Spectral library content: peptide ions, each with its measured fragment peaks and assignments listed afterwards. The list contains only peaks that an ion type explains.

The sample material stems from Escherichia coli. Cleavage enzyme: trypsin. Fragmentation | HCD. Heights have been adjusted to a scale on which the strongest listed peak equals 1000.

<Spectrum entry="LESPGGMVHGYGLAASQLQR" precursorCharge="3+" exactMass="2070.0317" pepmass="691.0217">
<m_z>175.119 215.139 230.113 243.134 631.355 650.838 702.396 773.416 794.409 822.916 871.445 914.960 943.547 947.455 1163.617 1300.678</m_z>
<abundance>413 875 512 847 286 291 319 640 244 514 1000 896 347 276 572 458</abundance>
<ann>"y1" "a2" "AAS internal" "b2" "y5" "y12++" "y6" "y7" "y15++" "y16++" "y17++" "y18++" "y9" "b10-H2O" "y11" "y12"</ann>
</Spectrum>
How sure: near certain

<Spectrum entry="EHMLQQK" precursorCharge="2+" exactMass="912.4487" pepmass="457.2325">
<m_z>249.098 257.161 258.144 267.109 275.171 373.187 380.138 385.219 386.203 392.711 398.149 403.229 448.226 493.222 516.315 621.286 630.322 639.297 647.356</m_z>
<abundance>977 158 336 711 165 159 488 155 211 374 352 149 619 213 427 180 182 165 1000</abundance>
<ann>"b2-H2O" "y2-H2O" "y2-NH3" "b2" "y2" "MLQ internal" "b3-H2O" "y3-H2O" "y3-NH3" "y6++" "b3" "y3" "precursor-H2O++" "b4-H2O" "y4" "b5-H2O" "y5-NH3" "b5" "y5"</ann>
</Spectrum>
How sure: near certain

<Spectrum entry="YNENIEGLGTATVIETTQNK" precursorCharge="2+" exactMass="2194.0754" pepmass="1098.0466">
<m_z>244.093 261.155 278.114 358.134 407.156 490.263 504.173 521.199 591.312 606.289 617.257 634.283 720.353 746.297 803.321 833.438 916.408 932.507 933.443 1033.550 1104.593 1205.643 1244.660 1262.660 1375.750 1432.768 1543.796 1561.810 1674.911</m_z>
<abundance>210 109 250 96 179 188 134 282 315 159 130 284 419 103 87 407 100 150 113 301 247 224 85 1000 172 619 143 593 102</abundance>
<ann>"NE internal" "y2" "b2" "NEN internal" "b3" "y4" "b4-NH3" "b4" "y5" "a5" "b5-NH3" "b5" "y6" "b6-NH3" "b7-NH3" "y7" "b8-NH3" "y8" "b8" "y9" "y10" "y11" "y12-H2O" "y12" "y13" "y14" "y15-H2O" "y15" "y16"</ann>
</Spectrum>
How sure: near certain

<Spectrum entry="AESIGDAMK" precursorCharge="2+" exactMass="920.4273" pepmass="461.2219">
<m_z>173.092 173.129 189.087 201.087 201.124 217.082 270.109 278.154 349.191 373.169 464.216 521.238 634.317 721.356 850.398</m_z>
<abundance>938 227 280 512 218 181 96 168 224 102 121 672 151 1000 102</abundance>
<ann>"a2" "SI-CO internal" "ES-CO internal" "b2" "SI internal" "ES internal" "b3-H2O" "y2" "y3" "SIGD internal" "y4" "y5" "y6" "y7" "y8"</ann>
</Spectrum>
How sure: near certain